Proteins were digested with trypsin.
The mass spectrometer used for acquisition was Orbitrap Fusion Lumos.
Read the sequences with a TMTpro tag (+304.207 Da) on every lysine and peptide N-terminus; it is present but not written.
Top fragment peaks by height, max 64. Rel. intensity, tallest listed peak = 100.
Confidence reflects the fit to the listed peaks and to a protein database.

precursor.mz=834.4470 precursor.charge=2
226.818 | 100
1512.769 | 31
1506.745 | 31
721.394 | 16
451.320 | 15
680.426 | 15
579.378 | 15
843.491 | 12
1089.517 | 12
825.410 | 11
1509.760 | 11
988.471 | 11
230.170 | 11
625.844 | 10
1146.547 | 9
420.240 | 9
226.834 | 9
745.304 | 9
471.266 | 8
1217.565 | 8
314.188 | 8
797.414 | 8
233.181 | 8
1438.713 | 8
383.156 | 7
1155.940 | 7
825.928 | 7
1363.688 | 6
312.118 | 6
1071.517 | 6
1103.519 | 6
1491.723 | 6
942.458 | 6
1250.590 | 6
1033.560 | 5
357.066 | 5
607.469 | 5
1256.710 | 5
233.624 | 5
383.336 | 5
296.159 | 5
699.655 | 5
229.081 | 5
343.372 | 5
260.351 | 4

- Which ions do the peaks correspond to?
  451.320: y1, 579.378: y3, 680.426: y4, 843.491: y5, 1033.560: y6, 420.240: b1, 825.410: b4, 988.471: b5, 1089.517: b6, 1146.547: b7, 1217.565: b8, 1071.517: b6-H2O, 797.414: a4, 825.928: precursor-NH3++

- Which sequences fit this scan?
  #1 DNTW[+3.9949]YTGAK: high, 90%

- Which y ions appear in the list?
  y1, y3, y4, y5 and y6.

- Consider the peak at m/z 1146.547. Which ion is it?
  You are looking at b7 at m/z 1146.547, which corresponds to the first 7 residues (DNTWYTG), charge 1+.